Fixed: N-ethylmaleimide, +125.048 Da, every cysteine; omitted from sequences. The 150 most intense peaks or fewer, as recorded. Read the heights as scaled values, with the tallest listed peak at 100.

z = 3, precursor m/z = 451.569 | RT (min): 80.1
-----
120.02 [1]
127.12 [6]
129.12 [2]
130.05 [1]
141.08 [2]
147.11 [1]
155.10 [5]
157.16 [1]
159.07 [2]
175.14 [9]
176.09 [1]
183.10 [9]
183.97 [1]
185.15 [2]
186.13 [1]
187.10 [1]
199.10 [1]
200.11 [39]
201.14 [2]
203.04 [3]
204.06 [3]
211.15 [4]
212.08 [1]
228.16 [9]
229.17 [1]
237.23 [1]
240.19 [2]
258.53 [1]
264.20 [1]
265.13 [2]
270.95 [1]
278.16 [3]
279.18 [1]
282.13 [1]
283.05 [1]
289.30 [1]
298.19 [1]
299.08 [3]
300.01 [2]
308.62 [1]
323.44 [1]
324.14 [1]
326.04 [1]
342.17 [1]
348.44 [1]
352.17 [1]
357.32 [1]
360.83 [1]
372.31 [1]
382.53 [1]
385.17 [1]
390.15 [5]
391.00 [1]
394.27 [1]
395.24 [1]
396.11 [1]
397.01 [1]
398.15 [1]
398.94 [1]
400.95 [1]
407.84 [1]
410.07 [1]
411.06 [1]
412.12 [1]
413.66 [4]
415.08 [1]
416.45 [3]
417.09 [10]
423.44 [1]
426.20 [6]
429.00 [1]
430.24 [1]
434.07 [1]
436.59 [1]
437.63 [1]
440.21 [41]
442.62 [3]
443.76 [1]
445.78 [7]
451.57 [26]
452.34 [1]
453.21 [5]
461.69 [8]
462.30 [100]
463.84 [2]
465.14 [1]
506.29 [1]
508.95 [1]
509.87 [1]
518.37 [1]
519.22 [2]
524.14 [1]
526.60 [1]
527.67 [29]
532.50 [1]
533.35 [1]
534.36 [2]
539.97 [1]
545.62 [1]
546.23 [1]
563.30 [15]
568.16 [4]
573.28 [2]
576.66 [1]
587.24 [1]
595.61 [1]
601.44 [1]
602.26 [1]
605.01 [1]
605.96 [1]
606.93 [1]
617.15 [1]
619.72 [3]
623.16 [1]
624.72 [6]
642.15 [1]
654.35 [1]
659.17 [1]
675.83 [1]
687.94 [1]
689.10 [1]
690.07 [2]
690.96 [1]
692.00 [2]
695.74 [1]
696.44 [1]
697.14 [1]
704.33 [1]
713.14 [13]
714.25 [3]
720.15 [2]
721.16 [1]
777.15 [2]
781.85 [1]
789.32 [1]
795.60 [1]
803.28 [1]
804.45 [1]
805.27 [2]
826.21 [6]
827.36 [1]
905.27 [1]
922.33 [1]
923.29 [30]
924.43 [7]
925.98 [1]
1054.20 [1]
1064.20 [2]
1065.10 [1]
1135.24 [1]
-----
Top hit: NLAMPLWHWGK, 99%
Molecular formula: C65H93N17O13S
Theoretical neutral mass: 1351.6859 Da
Intensity explained: 49%
Backbone bonds with an ion: 6 of 10
Residues whose order the peaks leave open: P5-L6, W7-H8, W9-K11
Labelled peaks:
200.11	a2
228.16	b2
299.08	b3
390.15	y3
391.00	y3 isotope
445.78	prec-H2O 3+
462.30	y7 2+
527.67	y8 2+
563.30	y9 2+
619.72	y10 2+
713.14	y5
714.25	y5 isotope
923.29	y7
924.43	y7 isotope

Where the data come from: enzyme=trypsin. For these measurements the instrument was Orbitrap Fusion Lumos and fragmentation was done by HCD. Low-resolution MS/MS; allow 0.5 m/z on fragment masses.